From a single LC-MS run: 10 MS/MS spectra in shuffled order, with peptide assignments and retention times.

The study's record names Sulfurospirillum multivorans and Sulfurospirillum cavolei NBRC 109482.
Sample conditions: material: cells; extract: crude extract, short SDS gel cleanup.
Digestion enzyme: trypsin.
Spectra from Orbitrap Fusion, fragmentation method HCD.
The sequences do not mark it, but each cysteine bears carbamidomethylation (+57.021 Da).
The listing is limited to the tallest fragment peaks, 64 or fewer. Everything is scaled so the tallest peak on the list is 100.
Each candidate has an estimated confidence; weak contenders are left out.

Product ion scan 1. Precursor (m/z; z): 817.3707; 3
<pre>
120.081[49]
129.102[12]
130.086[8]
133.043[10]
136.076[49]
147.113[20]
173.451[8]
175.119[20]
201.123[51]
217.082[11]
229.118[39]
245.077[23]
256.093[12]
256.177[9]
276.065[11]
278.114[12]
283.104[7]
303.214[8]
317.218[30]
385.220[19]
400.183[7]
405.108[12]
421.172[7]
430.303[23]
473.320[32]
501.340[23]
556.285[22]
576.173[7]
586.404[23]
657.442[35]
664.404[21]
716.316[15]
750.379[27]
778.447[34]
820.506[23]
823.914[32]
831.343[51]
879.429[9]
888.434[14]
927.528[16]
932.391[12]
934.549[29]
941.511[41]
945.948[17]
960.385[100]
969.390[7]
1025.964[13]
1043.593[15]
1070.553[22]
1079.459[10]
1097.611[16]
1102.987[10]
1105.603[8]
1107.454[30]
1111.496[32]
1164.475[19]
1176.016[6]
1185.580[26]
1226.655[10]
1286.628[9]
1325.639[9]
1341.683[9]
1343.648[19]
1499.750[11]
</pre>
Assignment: VEGNCDEFGTDEYNYALGLKR - near certain, 99%
Fragment annotation: 175.119 = y(1); 303.214 = y(2); 473.320 = y(4); 586.404 = y(5); 657.442 = y(6); 820.506 = y(7); 934.549 = y(8); 1097.611 = y(9); 1226.655 = y(10); 1341.683 = y(11); 1499.750 = y(13); 750.379 = y(13)++; 823.914 = y(14)++; 888.434 = y(15)++; 945.948 = y(16)++; 1025.964 = y(17)++; 1111.496 = y(19)++; 1176.016 = y(20)++; 229.118 = b(2); 400.183 = b(4); 879.429 = y(15)-H2O++; 1102.987 = y(19)-NH3++; 201.123 = a(2); 217.082 = TD internal; 245.077 = DE internal; 276.065 = CD internal; 278.114 = YN internal; 405.108 = CDE internal; 421.172 = FGTD internal; 120.081 = F immonium; 133.043 = C(cam) immonium; 136.076 = Y immonium
Elution time: 56.0 minutes

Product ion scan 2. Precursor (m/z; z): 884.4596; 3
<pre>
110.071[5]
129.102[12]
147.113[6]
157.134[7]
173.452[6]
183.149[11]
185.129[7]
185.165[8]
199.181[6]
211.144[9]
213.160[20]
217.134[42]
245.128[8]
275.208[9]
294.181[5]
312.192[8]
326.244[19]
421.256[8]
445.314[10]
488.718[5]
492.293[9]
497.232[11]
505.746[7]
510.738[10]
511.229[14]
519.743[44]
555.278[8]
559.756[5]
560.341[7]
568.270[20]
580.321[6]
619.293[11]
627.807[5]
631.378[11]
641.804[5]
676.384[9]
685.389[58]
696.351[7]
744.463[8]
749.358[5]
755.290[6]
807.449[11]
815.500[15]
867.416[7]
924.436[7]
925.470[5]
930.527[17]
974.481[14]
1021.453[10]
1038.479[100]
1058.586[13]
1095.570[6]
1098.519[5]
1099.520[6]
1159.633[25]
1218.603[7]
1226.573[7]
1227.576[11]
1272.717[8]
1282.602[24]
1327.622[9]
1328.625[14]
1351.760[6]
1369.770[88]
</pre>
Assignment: AIVHAGM(+15.99)GNGNPFPLTQDALADAVKK - near certain, 99%
Fragment annotation: 147.113 = y(1); 275.208 = y(2); 445.314 = y(4); 560.341 = y(5); 631.378 = y(6); 744.463 = y(7); 815.500 = y(8); 930.527 = y(9); 1058.586 = y(10); 1159.633 = y(11); 580.321 = y(11)++; 1272.717 = y(12); 1369.770 = y(13); 685.389 = y(13)++; 807.449 = y(15)++; 185.129 = b(2); 421.256 = b(4); 492.293 = b(5); 696.351 = b(7); 867.416 = b(9); 924.436 = b(10); 1038.479 = b(11); 519.743 = b(11)++; 568.270 = b(12)++; 1282.602 = b(13); 641.804 = b(13)++; 129.102 = y(1)-H2O; 1351.760 = y(13)-H2O; 676.384 = y(13)-H2O++; 974.481 = b(11)-CH4SO; 1021.453 = b(11)-NH3; 510.738 = b(11)-H2O++; 511.229 = b(11)-NH3++; 559.756 = b(12)-NH3++; 1218.603 = b(13)-CH4SO; 157.134 = a(2); 183.149 = PL-CO internal; 185.165 = IV-CO internal; 211.144 = PL internal; 213.160 = IV internal; 217.134 = PF-CO internal; 245.128 = PF internal; 294.181 = PLT-H2O internal; 312.192 = PLT internal; 555.278 = PLTQD internal; 110.071 = H immonium
Elution time: 57.4 minutes

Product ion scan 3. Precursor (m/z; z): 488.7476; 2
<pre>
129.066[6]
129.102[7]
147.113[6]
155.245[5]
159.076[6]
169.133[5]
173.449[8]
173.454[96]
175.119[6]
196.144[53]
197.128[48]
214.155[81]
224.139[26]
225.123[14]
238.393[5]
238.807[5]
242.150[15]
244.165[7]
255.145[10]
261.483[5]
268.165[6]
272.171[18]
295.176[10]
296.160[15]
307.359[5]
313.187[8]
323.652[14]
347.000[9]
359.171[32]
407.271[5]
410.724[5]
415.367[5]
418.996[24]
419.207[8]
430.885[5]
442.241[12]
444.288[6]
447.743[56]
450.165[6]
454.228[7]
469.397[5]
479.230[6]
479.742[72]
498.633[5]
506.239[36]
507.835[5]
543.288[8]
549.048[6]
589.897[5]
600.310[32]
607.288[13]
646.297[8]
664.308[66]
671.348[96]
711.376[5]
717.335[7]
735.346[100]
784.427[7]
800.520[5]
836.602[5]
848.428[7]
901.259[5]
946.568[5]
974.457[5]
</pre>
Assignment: QLAGTSM(+15.99)PR - near certain, 99%
Fragment annotation: 175.119 = y(1); 272.171 = y(2); 419.207 = y(3); 506.239 = y(4); 607.288 = y(5); 664.308 = y(6); 735.346 = y(7); 848.428 = y(8); 242.150 = b(2); 313.187 = b(3); 255.145 = y(2)-NH3; 442.241 = y(4)-CH4SO; 543.288 = y(5)-CH4SO; 600.310 = y(6)-CH4SO; 646.297 = y(6)-H2O; 323.652 = y(6)-H2O++; 671.348 = y(7)-CH4SO; 717.335 = y(7)-H2O; 359.171 = y(7)-H2O++; 784.427 = y(8)-CH4SO; 224.139 = b(2)-H2O; 225.123 = b(2)-NH3; 295.176 = b(3)-H2O; 296.160 = b(3)-NH3; 454.228 = b(5)-NH3; 214.155 = a(2); 479.742 = prec-H2O++; 129.066 = AG internal; 159.076 = GT internal
Elution time: 19.1 minutes

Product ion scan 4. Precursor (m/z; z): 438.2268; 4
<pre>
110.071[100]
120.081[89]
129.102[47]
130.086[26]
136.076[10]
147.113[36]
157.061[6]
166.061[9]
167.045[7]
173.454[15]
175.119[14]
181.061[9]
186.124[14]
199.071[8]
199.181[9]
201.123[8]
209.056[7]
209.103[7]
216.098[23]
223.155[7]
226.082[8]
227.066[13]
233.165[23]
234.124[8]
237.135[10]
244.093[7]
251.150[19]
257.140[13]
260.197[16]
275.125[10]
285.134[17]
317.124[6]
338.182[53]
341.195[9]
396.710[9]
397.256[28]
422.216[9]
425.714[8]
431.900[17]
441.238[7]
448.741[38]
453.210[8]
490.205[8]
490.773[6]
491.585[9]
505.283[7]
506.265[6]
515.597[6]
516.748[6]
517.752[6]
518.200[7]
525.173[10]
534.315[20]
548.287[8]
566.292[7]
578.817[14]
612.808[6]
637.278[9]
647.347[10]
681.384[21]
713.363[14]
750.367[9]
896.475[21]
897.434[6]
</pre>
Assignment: NENVHFISQFHHLK - near certain, 99%
Fragment annotation: 147.113 = y(1); 260.197 = y(2); 397.256 = y(3); 534.315 = y(4); 681.384 = y(5); 341.195 = y(5)++; 896.475 = y(7); 448.741 = y(7)++; 505.283 = y(8)++; 578.817 = y(9)++; 647.347 = y(10)++; 431.900 = y(10)+++; 244.093 = b(2); 129.102 = y(1)-H2O; 130.086 = y(1)-NH3; 396.710 = y(6)-NH3++; 226.082 = b(2)-H2O; 227.066 = b(2)-NH3; 216.098 = a(2); 201.123 = IS internal; 223.155 = HL-CO internal; 237.135 = VH internal; 251.150 = HL internal; 257.140 = HF-CO internal; 275.125 = HH internal; 285.134 = HF internal; 110.071 = H immonium; 120.081 = F immonium
Elution time: 47.6 minutes

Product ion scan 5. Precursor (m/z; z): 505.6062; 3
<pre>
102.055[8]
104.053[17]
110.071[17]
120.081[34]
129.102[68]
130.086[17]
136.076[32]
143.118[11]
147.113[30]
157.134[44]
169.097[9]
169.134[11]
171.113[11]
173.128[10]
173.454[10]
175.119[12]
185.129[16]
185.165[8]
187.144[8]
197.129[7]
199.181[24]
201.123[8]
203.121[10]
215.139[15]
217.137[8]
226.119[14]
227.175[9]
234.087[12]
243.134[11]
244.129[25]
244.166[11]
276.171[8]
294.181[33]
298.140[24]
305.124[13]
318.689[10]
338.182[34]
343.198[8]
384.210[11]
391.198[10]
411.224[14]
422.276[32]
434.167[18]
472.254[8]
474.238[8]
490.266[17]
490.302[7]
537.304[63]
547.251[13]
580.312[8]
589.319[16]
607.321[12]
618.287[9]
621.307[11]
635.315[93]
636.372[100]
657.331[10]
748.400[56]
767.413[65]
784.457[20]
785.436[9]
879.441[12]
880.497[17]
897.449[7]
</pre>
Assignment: AIH(+15.99)PAELMVDKFK - near certain, 99%
Fragment annotation: 147.113 = y(1); 294.181 = y(2); 422.276 = y(3); 537.304 = y(4); 636.372 = y(5); 318.689 = y(5)++; 767.413 = y(6); 384.210 = y(6)++; 880.497 = y(7); 589.319 = y(10)++; 185.129 = b(2); 338.182 = b(3); 635.315 = b(6); 748.400 = b(7); 879.441 = b(8); 129.102 = y(1)-H2O; 130.086 = y(1)-NH3; 276.171 = y(2)-H2O; 580.312 = y(10)-H2O++; 657.331 = y(11)-NH3++; 157.134 = a(2); 607.321 = a(6); 169.097 = PA internal; 215.139 = EL-CO internal; 243.134 = EL internal; 244.129 = DK internal; 298.140 = PAE internal; 343.198 = VDK internal; 391.198 = DKF internal; 411.224 = PAEL internal; 474.238 = MVDK internal; 490.266 = VDKF internal; 102.055 = E immonium; 104.053 = M immonium; 110.071 = H immonium; 120.081 = F immonium
Elution time: 53.3 minutes

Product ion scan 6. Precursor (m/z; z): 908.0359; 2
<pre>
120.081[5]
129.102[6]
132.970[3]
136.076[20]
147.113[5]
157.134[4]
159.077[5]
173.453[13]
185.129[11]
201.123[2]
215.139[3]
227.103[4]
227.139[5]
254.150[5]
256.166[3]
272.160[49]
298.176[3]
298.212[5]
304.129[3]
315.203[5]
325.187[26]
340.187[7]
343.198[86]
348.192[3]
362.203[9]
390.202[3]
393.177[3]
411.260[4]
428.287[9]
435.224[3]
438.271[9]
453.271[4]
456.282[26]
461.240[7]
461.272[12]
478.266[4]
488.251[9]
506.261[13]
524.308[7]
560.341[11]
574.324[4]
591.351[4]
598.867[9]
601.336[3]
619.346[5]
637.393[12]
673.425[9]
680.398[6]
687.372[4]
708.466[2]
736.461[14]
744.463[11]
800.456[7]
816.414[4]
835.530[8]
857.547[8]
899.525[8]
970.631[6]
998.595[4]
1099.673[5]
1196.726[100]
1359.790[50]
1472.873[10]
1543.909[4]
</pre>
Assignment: SAIAIYPELLALVVSQK - near certain, 99%
Fragment annotation: 147.113 = y(1); 362.203 = y(3); 461.272 = y(4); 560.341 = y(5); 673.425 = y(6); 744.463 = y(7); 857.547 = y(8); 970.631 = y(9); 1099.673 = y(10); 1196.726 = y(11); 598.867 = y(11)++; 1359.790 = y(12); 680.398 = y(12)++; 1472.873 = y(13); 1543.909 = y(14); 159.077 = b(2); 272.160 = b(3); 343.198 = b(4); 456.282 = b(5); 619.346 = b(6); 129.102 = y(1)-H2O; 254.150 = b(3)-H2O; 325.187 = b(4)-H2O; 438.271 = b(5)-H2O; 601.336 = b(6)-H2O; 315.203 = a(4); 428.287 = a(5); 591.351 = a(6); 899.525 = prec-NH3++; 157.134 = AI-CO internal; 185.129 = AI internal; 227.103 = PE internal; 256.166 = AIA internal; 298.212 = IAI internal; 340.187 = PEL internal; 348.192 = AIY internal; 453.271 = PELL internal; 524.308 = PELLA internal; 637.393 = PELLAL internal; 136.076 = Y immonium
Elution time: 92.8 minutes

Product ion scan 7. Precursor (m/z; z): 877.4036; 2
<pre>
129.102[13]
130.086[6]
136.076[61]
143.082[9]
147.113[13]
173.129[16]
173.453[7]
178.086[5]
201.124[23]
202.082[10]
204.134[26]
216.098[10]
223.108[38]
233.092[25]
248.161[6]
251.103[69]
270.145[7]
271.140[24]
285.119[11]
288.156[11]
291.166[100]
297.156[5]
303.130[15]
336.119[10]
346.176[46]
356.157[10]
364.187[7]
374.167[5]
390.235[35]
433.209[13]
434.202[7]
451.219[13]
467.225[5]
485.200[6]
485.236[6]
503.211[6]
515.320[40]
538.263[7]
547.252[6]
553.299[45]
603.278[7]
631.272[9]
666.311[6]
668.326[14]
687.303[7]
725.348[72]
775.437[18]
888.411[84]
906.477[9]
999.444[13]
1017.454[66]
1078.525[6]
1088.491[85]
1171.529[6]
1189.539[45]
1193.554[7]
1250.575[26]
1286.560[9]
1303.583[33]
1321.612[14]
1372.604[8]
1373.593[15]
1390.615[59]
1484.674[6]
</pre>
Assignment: YSISNTAEYGDYVSGK - near certain, 99%
Fragment annotation: 147.113 = y(1); 204.134 = y(2); 291.166 = y(3); 390.235 = y(4); 553.299 = y(5); 668.326 = y(6); 725.348 = y(7); 888.411 = y(8); 1017.454 = y(9); 1088.491 = y(10); 1189.539 = y(11); 1303.583 = y(12); 1390.615 = y(13); 251.103 = b(2); 364.187 = b(3); 451.219 = b(4); 666.311 = b(6); 129.102 = y(1)-H2O; 130.086 = y(1)-NH3; 999.444 = y(9)-H2O; 1171.529 = y(11)-H2O; 1286.560 = y(12)-NH3; 1372.604 = y(13)-H2O; 1373.593 = y(13)-NH3; 687.303 = y(13)-NH3++; 233.092 = b(2)-H2O; 346.176 = b(3)-H2O; 433.209 = b(4)-H2O; 547.252 = b(5)-H2O; 223.108 = a(2); 173.129 = SI-CO internal; 201.124 = SI internal; 202.082 = SN internal; 216.098 = NT internal; 270.145 = SIS-H2O internal; 285.119 = SNT-H2O internal; 288.156 = SIS internal; 303.130 = SNT internal; 336.119 = YGD internal; 374.167 = SNTA internal; 136.076 = Y immonium
Elution time: 47.4 minutes

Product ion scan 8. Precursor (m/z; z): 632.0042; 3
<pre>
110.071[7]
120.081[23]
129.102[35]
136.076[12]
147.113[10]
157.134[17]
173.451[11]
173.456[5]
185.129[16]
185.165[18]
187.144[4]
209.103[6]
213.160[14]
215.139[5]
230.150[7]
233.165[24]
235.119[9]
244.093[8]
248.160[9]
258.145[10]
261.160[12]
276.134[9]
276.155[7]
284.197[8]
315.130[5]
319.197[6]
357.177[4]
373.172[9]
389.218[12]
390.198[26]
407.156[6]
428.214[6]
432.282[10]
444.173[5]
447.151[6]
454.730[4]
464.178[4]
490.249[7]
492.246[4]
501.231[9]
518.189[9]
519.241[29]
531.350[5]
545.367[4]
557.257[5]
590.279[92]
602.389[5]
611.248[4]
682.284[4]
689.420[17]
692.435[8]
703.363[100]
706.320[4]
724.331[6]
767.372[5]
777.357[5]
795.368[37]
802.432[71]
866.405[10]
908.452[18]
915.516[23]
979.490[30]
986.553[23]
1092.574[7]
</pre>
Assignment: IFQYGDAIAIVLAENEK - near certain, 99%
Fragment annotation: 147.113 = y(1); 276.155 = y(2); 390.198 = y(3); 519.241 = y(4); 590.279 = y(5); 703.363 = y(6); 802.432 = y(7); 915.516 = y(8); 986.553 = y(9); 261.160 = b(2); 389.218 = b(3); 724.331 = b(6); 795.368 = b(7); 908.452 = b(8); 979.490 = b(9); 1092.574 = b(10); 129.102 = y(1)-H2O; 258.145 = y(2)-H2O; 373.172 = y(3)-NH3; 501.231 = y(4)-H2O; 706.320 = b(6)-H2O; 777.357 = b(7)-H2O; 233.165 = a(2); 767.372 = a(7); 157.134 = AI-CO internal; 185.129 = AI internal; 185.165 = IV-CO internal; 213.160 = IV internal; 244.093 = EN internal; 276.134 = FQ internal; 284.197 = AIV internal; 315.130 = AEN internal; 357.177 = GDAI internal; 407.156 = YGDA internal; 428.214 = LAEN internal; 444.173 = AENE internal; 464.178 = QYGD internal; 120.081 = F immonium; 136.076 = Y immonium
Elution time: 84.7 minutes

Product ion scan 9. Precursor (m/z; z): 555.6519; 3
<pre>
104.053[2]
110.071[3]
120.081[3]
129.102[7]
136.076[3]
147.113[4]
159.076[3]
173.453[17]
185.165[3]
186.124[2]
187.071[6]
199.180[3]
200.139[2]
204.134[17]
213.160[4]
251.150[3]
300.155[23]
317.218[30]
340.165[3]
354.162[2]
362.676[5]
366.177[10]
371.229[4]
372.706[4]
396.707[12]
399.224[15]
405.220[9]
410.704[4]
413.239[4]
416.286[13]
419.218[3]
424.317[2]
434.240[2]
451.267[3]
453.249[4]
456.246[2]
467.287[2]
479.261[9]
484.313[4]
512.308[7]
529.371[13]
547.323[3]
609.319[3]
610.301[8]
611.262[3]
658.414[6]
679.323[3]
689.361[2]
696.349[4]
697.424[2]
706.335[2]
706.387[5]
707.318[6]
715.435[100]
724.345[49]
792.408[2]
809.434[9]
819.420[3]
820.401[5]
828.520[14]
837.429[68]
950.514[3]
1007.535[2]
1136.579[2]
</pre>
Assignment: LDHLMNLIGELVLGK - near certain, 99%
Fragment annotation: 147.113 = y(1); 204.134 = y(2); 317.218 = y(3); 416.286 = y(4); 529.371 = y(5); 658.414 = y(6); 715.435 = y(7); 828.520 = y(8); 366.177 = b(3); 479.261 = b(4); 610.301 = b(5); 724.345 = b(6); 362.676 = b(6)++; 837.429 = b(7); 419.218 = b(7)++; 950.514 = b(8); 1007.535 = b(9); 1136.579 = b(10); 129.102 = y(1)-H2O; 186.124 = y(2)-H2O; 697.424 = y(7)-H2O; 706.335 = b(6)-H2O; 707.318 = b(6)-NH3; 354.162 = b(6)-NH3++; 819.420 = b(7)-H2O; 820.401 = b(7)-NH3; 410.704 = b(7)-NH3++; 451.267 = a(4); 696.349 = a(6); 809.434 = a(7); 159.076 = GE-CO internal; 185.165 = LV-CO internal; 187.071 = GE internal; 213.160 = LV internal; 251.150 = HL internal; 300.155 = IGE internal; 399.224 = GELV internal; 413.239 = LIGE internal; 104.053 = M immonium; 110.071 = H immonium
Elution time: 98.5 minutes

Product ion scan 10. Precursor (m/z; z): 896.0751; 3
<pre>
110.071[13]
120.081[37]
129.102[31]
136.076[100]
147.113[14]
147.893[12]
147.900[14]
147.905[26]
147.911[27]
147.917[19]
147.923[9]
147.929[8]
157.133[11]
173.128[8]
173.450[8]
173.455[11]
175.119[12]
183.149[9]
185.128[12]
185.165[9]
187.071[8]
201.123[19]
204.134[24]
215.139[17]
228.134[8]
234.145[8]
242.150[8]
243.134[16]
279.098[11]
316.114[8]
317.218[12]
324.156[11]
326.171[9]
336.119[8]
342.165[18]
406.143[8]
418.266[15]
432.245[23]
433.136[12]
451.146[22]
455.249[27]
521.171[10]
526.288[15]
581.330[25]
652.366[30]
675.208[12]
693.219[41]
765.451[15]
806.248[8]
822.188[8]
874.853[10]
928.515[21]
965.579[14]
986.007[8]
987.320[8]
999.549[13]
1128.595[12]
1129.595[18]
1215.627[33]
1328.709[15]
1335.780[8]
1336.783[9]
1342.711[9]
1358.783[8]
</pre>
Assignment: (-17.03)-QMYDGDMYGSGAVLSEAYIAYTIGK - near certain, 99%
Fragment annotation: 147.113 = y(1); 204.134 = y(2); 317.218 = y(3); 418.266 = y(4); 581.330 = y(5); 652.366 = y(6); 765.451 = y(7); 928.515 = y(8); 999.549 = y(9); 1128.595 = y(10); 1215.627 = y(11); 1328.709 = y(12); 406.143 = b(3); 521.171 = b(4); 693.219 = b(6); 987.320 = b(8); 129.102 = y(1)-H2O; 201.123 = y(4)-NH3++; 675.208 = b(6)-H2O; 806.248 = b(7)-H2O; 157.133 = IA-CO internal; 185.128 = IA internal; 215.139 = TI internal; 228.134 = GAV internal; 279.098 = YD internal; 336.119 = YDG internal; 451.146 = YDGD internal; 136.076 = Y immonium
Elution time: 104.5 minutes